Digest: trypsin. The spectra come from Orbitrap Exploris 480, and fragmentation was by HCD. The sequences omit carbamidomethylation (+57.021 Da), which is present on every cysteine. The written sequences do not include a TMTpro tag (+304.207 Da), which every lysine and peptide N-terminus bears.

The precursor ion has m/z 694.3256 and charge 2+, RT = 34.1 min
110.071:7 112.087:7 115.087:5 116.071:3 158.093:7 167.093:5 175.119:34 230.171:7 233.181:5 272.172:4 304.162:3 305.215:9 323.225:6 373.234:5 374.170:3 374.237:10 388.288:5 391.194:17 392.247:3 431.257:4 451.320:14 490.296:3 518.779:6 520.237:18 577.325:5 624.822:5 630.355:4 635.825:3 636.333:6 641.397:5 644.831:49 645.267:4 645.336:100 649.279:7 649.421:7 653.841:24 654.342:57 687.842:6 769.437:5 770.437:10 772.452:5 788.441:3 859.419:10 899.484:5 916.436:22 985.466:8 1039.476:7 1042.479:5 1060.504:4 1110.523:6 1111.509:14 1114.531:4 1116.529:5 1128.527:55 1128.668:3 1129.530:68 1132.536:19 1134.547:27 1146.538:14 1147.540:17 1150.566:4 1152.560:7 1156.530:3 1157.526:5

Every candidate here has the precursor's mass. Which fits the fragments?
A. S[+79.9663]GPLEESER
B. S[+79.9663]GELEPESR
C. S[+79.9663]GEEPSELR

Candidate A.

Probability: 99%
What each peak is:
parent-H3PO4^2+: 645.34
y1: 175.12
y8: 916.44
y4: 520.24
y3: 391.19
b5-H3PO4: 770.44
y7: 859.42
whole tag: 305.22
imm(R-NH3): 112.09
y1-NH3: 158.09
y5: 649.28
b4-H3PO4: 641.40
b6-H3PO4: 899.48
b2-H3PO4: 431.26
y2: 304.16
y3-NH3: 374.17